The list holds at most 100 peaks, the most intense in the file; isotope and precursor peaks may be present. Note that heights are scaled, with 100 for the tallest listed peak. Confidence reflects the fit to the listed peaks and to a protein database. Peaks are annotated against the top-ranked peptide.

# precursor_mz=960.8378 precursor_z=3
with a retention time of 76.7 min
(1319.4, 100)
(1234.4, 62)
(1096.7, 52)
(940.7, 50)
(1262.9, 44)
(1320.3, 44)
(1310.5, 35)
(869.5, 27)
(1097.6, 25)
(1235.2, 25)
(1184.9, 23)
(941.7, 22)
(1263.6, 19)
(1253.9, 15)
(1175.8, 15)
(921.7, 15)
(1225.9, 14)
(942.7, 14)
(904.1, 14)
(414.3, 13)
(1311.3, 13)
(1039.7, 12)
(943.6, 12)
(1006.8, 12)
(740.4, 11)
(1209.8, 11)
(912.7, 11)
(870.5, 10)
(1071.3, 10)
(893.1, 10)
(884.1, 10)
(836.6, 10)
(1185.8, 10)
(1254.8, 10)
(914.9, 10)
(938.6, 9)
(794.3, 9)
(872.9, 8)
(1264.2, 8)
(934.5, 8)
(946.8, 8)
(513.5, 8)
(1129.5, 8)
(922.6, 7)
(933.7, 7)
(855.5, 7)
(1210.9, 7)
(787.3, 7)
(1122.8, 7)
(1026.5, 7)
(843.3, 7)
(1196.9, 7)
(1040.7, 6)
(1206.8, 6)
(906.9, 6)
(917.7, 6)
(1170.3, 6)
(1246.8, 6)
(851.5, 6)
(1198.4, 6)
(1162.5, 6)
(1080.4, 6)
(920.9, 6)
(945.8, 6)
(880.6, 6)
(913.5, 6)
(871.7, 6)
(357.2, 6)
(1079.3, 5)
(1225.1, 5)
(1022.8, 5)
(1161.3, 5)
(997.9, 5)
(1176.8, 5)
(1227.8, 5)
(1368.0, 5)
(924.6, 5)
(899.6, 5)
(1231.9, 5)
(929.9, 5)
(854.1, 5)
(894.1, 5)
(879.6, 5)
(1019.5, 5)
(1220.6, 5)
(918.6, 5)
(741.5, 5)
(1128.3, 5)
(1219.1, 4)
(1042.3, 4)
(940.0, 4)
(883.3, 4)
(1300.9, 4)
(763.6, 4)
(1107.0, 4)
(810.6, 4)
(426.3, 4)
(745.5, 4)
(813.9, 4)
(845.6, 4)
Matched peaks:
  357.2 y3
  414.3 y4
  513.5 y5
  740.4 y7
  869.5 y8
  940.7 y9
  1039.7 y10
  1096.7 y11
  1209.8 y12
  938.6 b8
  1122.8 b10
  836.6 b15++
  893.1 b16++
  921.7 b17++
  1071.3 b20++
  1128.3 b21++
  1184.9 b22++
  1234.4 b23++
  1262.9 b24++
  1319.4 b25++
  884.1 b16-H2O++
  912.7 b17-H2O++
  1175.8 b22-H2O++
  1253.9 b24-H2O++
  1310.5 b25-H2O++
  1006.8 b19++ or y20-H2O++
  741.5 y7 13C
  870.5 y8 13C
  941.7 y9 13C
  1040.7 y10 13C
  1097.6 y11 13C
  1210.9 y12 13C
Leading candidate: KVVVFDYSALDTM[Oxidation]DALGVAENLVGLPK (confidence 0.99)
Mods: oxidation on M13; Elemental formula: C130H210N30O41S; Calculated monoisotopic mass: 2879.4990 Da; Precursor mass error: -2.6 ppm; Explained intensity: 57%; Precursor neutral mass: 2879.492 Da; Residues the ladder does not order: K1-S8, A9-L10, D11-A15, P26-K27

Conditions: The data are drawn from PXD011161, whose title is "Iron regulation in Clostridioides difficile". The sample originates from Clostridioides difficile 050-P50-2011. For digestion, trypsin was used. MS instrument: LTQ Orbitrap Elite | fragmentation: CID. MS2 resolution: low (0.5 m/z tolerance).